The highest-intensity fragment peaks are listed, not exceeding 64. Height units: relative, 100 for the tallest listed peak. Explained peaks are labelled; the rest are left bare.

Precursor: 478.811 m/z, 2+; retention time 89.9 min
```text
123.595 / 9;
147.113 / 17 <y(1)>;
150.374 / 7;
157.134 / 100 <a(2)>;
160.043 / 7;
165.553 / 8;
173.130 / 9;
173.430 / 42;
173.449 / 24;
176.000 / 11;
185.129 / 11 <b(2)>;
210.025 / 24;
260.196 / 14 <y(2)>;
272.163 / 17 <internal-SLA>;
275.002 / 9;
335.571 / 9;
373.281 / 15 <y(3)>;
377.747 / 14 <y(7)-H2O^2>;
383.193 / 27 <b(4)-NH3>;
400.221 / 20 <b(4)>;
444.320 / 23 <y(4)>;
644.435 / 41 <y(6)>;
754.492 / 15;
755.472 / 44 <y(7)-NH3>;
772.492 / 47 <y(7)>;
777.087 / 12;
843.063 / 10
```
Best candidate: AIQSLALLK
Confidence: confident
Competing matches: n/a
Elemental formula: C44H81N11O12
Bond coverage: 7 of 8
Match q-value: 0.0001
Precursor neutral mass: 955.607 Da
Order taken from the database: A1-I2

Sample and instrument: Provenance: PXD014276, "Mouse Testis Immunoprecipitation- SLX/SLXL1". Sample species: Mus musculus. Experimental condition: material: testis lysate; treatment: SLX/SLXL1 antibody immunoprecipitation. Cleaved with trypsin. Peptides were fragmented with HCD.